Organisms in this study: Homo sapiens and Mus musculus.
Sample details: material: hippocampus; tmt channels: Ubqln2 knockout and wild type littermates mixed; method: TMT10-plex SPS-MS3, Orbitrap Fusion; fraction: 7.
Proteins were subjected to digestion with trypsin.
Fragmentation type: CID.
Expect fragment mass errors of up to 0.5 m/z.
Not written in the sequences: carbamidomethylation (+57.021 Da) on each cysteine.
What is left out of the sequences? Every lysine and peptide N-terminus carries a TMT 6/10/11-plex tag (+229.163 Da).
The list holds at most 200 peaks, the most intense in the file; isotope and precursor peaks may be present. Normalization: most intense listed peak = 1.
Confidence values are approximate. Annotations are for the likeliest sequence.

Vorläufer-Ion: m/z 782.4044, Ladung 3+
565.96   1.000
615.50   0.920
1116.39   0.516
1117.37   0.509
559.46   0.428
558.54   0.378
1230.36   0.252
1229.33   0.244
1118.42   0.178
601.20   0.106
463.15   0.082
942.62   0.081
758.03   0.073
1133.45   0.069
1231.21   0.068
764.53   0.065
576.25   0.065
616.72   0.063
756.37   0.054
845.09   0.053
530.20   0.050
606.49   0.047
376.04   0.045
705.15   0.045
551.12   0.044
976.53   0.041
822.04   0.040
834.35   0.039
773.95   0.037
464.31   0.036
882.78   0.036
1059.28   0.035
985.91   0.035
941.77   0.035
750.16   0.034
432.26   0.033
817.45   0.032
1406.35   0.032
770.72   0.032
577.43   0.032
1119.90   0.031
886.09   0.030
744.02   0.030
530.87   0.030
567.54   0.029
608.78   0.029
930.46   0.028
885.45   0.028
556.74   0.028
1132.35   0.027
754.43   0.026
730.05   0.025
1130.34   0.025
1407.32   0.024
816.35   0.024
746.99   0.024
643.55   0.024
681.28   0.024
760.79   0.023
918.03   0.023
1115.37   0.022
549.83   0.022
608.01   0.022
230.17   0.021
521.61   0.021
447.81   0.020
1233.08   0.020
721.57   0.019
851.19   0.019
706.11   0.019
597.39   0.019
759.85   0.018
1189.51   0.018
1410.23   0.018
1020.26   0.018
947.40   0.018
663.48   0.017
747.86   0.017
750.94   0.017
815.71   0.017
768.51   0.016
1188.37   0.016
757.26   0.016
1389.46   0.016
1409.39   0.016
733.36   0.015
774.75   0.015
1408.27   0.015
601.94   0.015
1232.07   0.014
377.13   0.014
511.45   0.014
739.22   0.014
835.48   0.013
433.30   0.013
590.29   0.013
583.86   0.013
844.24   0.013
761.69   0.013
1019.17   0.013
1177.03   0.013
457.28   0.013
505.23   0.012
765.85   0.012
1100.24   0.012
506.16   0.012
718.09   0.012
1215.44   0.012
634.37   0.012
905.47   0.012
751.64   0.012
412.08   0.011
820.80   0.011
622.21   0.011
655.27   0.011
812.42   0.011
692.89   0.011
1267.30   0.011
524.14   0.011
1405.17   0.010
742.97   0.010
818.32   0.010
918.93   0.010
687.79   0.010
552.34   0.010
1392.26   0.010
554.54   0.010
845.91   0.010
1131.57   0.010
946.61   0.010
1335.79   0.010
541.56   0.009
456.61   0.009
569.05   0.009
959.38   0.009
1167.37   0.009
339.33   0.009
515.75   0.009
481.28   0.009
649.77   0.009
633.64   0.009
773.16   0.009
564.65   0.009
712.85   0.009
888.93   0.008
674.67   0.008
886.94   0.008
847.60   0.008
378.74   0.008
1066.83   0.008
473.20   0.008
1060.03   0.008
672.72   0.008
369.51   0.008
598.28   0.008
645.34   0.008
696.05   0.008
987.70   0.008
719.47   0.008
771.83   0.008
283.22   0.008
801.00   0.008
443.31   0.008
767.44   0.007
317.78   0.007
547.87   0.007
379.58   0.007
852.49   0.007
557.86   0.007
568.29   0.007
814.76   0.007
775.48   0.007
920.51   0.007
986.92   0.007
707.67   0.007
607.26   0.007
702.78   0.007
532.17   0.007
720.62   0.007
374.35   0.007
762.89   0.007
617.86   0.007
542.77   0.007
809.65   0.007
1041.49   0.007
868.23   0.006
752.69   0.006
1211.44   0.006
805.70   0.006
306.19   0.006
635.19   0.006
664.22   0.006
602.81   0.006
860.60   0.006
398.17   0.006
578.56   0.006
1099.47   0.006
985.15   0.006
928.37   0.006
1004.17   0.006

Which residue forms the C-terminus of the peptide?
The residue is lysine (K).

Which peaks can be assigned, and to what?
376.04 → y(1)
463.15 → y(2)
576.25 → y(3)
705.15 → y(4)
834.35 → y(5)
1116.39 → y(8)
558.54 → y(8)(2+)
1059.28 → b(9)
530.20 → b(9)(2+)
1130.34 → b(10)
565.96 → b(10)(2+)
1229.33 → b(11)
615.50 → b(11)(2+)
885.45 → b(16)(2+)
941.77 → b(17)(2+)
816.35 → y(5)-H2O
377.13 → y(1)+i
577.43 → y(3)+i
706.11 → y(4)+i
835.48 → y(5)+i

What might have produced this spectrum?
GSHGTSSSEAVPGQEELSK
Confidence: high
Other contenders: nothing close

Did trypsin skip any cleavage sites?
None present.